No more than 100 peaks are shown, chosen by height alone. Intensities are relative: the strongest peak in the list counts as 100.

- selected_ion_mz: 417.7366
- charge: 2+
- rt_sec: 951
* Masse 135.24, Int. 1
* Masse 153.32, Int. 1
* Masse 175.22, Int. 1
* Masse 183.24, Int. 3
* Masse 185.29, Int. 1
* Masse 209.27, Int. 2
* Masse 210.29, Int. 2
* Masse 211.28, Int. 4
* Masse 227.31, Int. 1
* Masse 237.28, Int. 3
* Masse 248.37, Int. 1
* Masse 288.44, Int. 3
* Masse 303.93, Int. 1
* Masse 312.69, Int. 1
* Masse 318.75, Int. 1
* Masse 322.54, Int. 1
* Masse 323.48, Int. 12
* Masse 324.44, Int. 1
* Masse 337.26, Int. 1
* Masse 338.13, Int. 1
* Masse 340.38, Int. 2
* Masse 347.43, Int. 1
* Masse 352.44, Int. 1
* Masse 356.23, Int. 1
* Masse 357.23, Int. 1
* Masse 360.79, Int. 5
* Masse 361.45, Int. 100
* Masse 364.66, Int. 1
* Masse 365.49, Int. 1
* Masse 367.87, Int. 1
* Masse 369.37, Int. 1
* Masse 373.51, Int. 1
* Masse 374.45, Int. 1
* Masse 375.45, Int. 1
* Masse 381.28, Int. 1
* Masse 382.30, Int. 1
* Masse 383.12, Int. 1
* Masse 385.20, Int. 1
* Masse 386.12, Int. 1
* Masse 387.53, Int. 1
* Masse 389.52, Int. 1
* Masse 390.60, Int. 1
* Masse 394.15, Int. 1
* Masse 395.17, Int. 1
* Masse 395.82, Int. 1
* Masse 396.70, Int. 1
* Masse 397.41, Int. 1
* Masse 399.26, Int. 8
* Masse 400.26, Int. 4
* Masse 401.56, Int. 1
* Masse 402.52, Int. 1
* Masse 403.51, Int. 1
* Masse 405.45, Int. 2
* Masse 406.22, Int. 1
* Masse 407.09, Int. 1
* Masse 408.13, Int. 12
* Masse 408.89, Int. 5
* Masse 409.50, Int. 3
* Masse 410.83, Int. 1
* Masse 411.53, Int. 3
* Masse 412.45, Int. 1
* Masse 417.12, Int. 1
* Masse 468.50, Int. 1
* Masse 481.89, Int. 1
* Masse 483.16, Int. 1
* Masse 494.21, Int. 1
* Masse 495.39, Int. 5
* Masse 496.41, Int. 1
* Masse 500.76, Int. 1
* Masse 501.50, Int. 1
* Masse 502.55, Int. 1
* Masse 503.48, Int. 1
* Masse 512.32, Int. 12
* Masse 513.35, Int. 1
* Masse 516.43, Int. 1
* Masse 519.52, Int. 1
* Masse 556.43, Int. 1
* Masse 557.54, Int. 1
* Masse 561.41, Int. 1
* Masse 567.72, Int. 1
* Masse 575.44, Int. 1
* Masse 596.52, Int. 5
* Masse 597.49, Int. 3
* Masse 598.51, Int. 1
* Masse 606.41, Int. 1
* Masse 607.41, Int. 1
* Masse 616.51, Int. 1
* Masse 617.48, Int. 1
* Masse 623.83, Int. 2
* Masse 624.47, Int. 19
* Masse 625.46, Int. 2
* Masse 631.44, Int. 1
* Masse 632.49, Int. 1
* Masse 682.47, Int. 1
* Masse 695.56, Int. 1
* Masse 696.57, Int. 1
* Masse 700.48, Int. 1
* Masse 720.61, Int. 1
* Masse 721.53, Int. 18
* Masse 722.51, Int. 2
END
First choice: LPEGDLGK(+6.02)
Est. probability: 99%
PTMs: a heavy SILAC label on K8
Calculated mass: 833.4590 Da
Mass error: -0.4 ppm
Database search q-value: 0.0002
Measured neutral mass: 833.459 Da
Residues whose order the peaks leave open: G4-D5, G7-K8
Fragment annotation:
361.45 → y7²⁺
624.47 → y6
721.53 → y7
512.32 → b5
323.48 → y3
495.39 → y5
211.28 → b2
183.24 → a2
722.51 → y7 iso1
625.46 → b6
340.38 → b3
513.35 → b5 iso1
496.41 → y5 iso1

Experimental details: The sample derives from Homo sapiens. Sample conditions: strain: HCT116; material: cells; treatment: anti-FLAG immunoprecipitation (iChIP of p16INK4A locus). Peptides were generated by digestion with trypsin. Measured on LTQ Orbitrap Velos (CID). Fragments were measured at unit resolution, so match them within 0.5 m/z.